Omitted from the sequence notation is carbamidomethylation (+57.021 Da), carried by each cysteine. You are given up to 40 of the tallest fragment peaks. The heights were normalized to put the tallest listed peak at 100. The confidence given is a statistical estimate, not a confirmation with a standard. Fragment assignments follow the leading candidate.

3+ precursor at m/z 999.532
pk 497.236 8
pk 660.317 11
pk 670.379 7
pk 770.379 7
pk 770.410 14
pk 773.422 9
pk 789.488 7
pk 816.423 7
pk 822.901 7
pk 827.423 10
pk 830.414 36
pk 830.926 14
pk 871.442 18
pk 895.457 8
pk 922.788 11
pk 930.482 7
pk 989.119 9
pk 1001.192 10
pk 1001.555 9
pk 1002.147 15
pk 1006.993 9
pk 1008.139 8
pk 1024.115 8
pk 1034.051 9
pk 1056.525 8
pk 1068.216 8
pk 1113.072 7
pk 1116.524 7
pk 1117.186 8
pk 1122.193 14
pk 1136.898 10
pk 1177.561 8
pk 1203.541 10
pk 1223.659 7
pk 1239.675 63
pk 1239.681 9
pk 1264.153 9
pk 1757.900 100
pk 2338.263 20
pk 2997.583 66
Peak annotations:
773.422: y7
1239.681: y12
660.317: b7
1757.900: b18
Putative IDs:
  ESVTGSVASIGGKELNEVPAANITQALQGR	weak
Measured neutral mass: 2995.574 Da

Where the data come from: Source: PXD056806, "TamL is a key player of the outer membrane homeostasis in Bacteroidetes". The sample was sourced from Flavobacterium johnsoniae. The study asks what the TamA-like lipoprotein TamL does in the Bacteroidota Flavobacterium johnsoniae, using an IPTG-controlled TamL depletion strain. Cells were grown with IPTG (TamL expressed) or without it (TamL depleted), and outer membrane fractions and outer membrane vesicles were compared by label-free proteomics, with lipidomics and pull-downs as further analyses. Experimental condition: medium: CYE medium. The protease used was trypsin. Measured on timsTOF Pro.